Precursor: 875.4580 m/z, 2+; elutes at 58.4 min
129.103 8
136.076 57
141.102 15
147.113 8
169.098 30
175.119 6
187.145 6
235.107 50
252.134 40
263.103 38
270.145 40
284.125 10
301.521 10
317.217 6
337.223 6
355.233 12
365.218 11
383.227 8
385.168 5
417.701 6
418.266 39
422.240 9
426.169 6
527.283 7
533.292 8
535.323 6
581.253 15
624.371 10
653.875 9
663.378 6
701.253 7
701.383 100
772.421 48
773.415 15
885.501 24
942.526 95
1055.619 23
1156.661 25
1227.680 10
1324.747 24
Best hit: DFYPATLGLAPADTGLK, probability 99%
Modified residues: none
Elemental formula: C81H124N18O25
Monoisotopic mass: 1748.8985 Da
Error: +1.7 ppm
Matched intensity: 84%
Bond coverage: 12 of 16
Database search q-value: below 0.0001
Taxon: Streptomyces peucetius
Stretches of unproven order: D1-F2, P4-A5, P11-A12, G15-L16
Annotated peaks: y1 147.113; y3 317.217; y4 418.266; y5 533.292; y7 701.383; y8 772.421; y9 885.501; y10 942.526; y11 1055.619; y12 1156.661; y14 1324.747; b2 263.103; b3 426.169; y1-H2O 129.103; y14-H2O(2+) 653.875; a2 235.107; internal PA-CO 141.102; internal PA 169.098; internal PAT-H2O 252.134; internal PAT 270.145; internal PAD 284.125; internal LGLA 355.233; internal PATL 383.227; immonium Y 136.076

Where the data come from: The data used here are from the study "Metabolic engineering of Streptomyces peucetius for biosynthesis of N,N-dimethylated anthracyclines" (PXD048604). Taxon: Streptomyces peucetius subsp. caesius. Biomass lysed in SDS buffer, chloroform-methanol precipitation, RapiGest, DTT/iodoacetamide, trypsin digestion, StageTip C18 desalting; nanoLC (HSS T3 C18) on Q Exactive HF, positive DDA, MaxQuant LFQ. Enzymatic digestion was performed using trypsin. The mass spectrometer used was Q Exactive HF, with HCD as the fragmentation method.